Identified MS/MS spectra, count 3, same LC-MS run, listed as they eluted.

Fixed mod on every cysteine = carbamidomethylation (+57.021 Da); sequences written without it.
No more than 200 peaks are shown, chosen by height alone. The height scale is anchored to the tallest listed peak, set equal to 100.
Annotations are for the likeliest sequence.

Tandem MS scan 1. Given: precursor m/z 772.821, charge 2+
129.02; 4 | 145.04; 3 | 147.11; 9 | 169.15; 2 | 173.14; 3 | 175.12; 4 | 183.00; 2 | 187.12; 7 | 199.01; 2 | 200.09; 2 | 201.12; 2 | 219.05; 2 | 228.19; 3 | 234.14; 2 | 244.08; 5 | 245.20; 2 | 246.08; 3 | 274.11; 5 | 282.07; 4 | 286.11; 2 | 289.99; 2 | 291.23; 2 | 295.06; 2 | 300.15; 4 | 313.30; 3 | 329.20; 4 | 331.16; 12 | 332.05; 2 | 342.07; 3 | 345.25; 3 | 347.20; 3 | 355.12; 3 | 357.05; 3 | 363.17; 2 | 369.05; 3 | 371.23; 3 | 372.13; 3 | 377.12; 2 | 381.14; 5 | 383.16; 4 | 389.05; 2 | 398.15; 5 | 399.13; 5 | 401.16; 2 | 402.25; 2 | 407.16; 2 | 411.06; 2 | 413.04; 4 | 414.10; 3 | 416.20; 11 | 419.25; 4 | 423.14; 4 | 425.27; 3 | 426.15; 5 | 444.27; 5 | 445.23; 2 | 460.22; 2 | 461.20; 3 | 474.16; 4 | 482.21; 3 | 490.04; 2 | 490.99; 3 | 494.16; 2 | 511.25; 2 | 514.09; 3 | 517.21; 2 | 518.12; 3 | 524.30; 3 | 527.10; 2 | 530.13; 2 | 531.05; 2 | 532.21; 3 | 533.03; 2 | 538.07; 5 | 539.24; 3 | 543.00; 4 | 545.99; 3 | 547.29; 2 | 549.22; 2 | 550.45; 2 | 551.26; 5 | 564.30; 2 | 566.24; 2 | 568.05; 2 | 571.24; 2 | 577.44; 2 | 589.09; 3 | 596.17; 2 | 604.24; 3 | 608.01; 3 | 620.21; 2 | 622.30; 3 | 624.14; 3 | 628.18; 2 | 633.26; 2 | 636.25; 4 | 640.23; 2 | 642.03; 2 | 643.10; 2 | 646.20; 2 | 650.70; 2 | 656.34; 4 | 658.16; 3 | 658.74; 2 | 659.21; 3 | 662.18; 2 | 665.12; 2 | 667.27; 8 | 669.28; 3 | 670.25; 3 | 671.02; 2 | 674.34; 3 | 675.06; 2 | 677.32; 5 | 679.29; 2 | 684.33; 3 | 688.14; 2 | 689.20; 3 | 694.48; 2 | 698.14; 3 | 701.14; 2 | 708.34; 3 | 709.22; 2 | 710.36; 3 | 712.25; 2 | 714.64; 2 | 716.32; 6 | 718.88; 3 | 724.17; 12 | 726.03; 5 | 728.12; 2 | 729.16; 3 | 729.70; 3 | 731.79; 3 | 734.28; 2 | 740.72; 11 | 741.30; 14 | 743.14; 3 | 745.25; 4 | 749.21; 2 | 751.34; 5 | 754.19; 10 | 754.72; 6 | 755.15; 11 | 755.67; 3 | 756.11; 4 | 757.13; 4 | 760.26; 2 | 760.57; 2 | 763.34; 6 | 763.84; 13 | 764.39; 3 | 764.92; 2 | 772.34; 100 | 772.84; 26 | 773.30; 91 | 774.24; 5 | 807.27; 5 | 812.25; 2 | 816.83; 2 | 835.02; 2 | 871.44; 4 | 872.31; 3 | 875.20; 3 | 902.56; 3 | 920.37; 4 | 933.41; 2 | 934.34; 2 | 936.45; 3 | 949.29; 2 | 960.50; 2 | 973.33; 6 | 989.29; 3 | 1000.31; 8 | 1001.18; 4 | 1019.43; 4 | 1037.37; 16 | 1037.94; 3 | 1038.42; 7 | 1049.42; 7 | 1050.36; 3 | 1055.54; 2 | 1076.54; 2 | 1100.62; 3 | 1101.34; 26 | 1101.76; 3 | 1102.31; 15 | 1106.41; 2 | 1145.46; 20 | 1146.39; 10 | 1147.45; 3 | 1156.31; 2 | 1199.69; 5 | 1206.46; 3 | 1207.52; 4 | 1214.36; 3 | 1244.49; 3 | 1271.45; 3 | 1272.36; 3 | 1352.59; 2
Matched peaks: 175.12: y1 +R; 423.14: y3 +TM[+15.9949]; 538.07: y4 +D; 724.17: y5 +W; 1000.31: y7 +EM[+15.9949]; 1101.34: y8 +T; 1214.36: y9 +I; 1271.45: y10 +G; 145.04: b2 +SG; 274.11: b3 +E; 331.16: b4 +G; 444.27: b5 +I; 674.34: b7 +TE; 426.15: b5-H2O; 989.29: b9-H2O; 246.08: a3; 416.20: a5; 763.84: p-H2O++; 1001.18: y7 M+1
Leading candidate: SGEGITEM[+15.9949]WDTM[+15.9949]R (confidence 99%)
Mods: oxidation on M8 and oxidation on M12

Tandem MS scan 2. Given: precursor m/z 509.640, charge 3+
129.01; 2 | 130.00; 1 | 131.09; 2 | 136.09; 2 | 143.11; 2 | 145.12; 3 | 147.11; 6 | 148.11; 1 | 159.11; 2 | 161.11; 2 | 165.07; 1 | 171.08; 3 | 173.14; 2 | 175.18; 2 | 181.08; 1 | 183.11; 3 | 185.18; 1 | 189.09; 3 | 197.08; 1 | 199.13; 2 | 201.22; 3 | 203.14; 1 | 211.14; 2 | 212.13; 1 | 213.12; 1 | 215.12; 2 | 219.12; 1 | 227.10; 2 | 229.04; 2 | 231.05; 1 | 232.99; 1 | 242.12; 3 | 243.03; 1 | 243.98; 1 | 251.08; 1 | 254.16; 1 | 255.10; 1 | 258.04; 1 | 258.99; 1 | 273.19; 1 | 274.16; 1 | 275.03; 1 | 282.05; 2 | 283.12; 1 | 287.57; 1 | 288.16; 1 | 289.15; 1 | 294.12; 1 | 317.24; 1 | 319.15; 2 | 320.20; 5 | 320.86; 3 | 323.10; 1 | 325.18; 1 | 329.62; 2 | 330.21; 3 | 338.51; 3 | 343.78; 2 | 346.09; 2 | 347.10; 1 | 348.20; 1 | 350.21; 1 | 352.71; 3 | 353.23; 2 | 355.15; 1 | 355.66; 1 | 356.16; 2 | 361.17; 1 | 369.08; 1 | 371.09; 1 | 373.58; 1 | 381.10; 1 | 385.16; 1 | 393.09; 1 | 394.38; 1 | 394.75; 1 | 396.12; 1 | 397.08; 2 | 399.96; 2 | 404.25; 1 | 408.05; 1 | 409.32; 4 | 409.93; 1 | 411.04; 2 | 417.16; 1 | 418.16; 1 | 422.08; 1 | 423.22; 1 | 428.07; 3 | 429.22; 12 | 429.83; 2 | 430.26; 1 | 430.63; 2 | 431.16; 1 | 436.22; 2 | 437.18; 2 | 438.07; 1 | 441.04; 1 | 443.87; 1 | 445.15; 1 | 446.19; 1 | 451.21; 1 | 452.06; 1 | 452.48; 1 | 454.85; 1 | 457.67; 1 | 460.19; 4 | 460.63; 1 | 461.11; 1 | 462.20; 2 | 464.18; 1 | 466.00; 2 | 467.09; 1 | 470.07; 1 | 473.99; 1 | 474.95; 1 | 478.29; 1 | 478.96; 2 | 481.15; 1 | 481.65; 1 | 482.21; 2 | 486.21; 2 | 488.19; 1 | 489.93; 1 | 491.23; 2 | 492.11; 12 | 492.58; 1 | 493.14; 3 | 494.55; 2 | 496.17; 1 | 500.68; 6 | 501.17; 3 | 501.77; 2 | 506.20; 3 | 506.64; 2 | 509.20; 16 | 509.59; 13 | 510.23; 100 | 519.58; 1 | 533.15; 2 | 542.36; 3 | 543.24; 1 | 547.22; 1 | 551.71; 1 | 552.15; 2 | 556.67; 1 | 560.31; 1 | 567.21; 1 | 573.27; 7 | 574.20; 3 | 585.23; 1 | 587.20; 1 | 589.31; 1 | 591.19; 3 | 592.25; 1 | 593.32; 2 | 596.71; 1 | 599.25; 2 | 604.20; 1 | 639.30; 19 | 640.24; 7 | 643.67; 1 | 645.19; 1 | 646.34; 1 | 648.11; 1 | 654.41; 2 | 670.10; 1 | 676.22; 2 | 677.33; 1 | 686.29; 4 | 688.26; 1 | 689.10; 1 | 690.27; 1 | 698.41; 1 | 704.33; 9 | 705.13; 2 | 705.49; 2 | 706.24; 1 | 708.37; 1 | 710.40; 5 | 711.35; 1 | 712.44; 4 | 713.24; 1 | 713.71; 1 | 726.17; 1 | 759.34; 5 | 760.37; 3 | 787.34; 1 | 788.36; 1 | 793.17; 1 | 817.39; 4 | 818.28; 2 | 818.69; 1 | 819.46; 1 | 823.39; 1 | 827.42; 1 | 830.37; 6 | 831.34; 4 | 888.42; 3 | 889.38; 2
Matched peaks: 147.11: y1 +K; 429.22: y5; 542.36: y6 +L; 639.30: y7 +P; 710.40: y8 +A; 294.12: b3 +VHG; 591.19: b6 +PLS; 704.33: b7 +L; 817.39: b8 +L; 409.32: b8++; 888.42: b9 +A; 486.21: b5-H2O; 573.27: b6-H2O; 543.24: y6 M+1; 574.20: b6-H2O M+1; 592.25: b6 M+1; 640.24: y7 M+1; 705.13: b7 M+1; 711.35: y8 M+1; 818.28: b8 M+1; 889.38: b9 M+1
Leading candidate: VHGPLSLLAPLPGAGK (confidence 90%)
Mods: none

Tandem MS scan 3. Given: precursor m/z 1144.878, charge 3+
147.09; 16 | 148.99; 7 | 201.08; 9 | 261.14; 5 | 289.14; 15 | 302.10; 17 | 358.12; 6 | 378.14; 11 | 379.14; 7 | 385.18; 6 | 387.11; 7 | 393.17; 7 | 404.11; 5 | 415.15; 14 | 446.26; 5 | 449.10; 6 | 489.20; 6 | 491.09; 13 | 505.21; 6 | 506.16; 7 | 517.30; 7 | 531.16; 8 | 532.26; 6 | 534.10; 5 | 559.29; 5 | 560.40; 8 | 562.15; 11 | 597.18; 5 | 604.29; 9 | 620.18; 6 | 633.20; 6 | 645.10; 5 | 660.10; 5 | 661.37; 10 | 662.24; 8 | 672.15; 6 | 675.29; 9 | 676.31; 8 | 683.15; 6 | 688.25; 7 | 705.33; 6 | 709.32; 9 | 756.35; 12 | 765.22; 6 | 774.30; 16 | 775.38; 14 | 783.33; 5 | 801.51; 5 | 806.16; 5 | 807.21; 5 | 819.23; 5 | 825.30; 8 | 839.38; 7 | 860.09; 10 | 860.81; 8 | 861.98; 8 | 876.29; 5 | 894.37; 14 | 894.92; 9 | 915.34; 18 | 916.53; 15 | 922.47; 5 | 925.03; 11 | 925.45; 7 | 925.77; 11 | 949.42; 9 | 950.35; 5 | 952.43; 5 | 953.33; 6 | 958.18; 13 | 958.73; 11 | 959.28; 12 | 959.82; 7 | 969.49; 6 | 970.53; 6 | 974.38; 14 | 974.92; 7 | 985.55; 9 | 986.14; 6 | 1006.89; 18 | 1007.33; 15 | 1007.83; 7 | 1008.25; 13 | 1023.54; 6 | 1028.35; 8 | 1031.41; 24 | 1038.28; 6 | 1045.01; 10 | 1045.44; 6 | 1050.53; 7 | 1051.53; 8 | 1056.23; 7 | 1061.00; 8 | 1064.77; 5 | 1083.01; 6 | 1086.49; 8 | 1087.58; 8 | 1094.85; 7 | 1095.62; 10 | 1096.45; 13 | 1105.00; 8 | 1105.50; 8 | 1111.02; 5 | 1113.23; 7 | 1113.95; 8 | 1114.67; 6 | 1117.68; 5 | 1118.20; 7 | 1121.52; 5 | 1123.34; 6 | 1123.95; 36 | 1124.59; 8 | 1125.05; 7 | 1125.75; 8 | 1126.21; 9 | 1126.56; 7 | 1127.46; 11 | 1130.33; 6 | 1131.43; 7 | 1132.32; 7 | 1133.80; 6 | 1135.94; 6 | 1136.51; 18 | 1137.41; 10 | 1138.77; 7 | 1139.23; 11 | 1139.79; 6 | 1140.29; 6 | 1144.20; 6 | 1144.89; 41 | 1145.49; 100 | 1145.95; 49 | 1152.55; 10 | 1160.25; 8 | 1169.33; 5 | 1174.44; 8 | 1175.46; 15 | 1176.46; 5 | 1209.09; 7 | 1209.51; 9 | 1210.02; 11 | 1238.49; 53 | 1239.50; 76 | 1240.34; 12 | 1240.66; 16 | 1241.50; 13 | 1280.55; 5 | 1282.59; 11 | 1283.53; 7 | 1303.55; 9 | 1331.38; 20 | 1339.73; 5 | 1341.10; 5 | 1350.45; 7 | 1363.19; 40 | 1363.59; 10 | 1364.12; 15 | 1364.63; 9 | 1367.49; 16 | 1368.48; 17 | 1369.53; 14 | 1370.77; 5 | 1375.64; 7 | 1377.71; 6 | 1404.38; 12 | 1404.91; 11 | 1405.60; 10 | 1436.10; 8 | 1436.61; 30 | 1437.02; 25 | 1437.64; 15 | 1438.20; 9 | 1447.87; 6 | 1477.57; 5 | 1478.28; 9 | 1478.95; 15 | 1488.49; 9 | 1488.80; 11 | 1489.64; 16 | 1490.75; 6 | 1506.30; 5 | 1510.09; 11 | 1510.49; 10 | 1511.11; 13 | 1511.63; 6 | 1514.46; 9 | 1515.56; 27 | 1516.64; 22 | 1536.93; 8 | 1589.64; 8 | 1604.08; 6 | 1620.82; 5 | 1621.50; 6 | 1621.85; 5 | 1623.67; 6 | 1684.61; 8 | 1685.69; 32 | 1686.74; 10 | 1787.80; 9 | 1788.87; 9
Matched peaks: 289.14: y2 +NR; 404.11: y3 +D; 517.30: y4 +L; 705.33: y6 +ST; 915.34: y8 +PI; 660.10: y11++ +FQK; 1375.64: y12 +G; 925.03: y16++; 1031.41: y18++ +LV; 1209.09: y21++ +DIQ; 1282.59: y22++ +M[+15.9949]; 1436.61: y24++ +M[+15.9949]C; 1083.01: y27+++ +DLF; 302.10: b3 +GED; 415.15: b4 +L; 562.15: b5 +F; 709.32: b6 +M[+15.9949]; 1131.43: b9 +CM[+15.9949]D; 949.42: b16++; 1515.56: b26++; 1506.30: b26-H2O++; 1620.82: b28-H2O++
Leading candidate: GEDLFM[+15.9949]CM[+15.9949]DIQLVEALCGFQKPISTLDNR (confidence 90%)
Mods: oxidation on M6 and oxidation on M8

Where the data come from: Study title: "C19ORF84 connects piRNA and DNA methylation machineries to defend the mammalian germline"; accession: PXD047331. The sample comes from Mus musculus. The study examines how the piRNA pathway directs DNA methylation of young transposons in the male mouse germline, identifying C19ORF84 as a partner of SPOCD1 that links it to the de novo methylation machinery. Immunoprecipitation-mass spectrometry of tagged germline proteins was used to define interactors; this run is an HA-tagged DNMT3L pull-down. The protein sample was treated with trypsin for digestion. Instrument: Orbitrap Fusion Lumos, HCD. Low-resolution MS/MS; allow 0.5 m/z on fragment masses.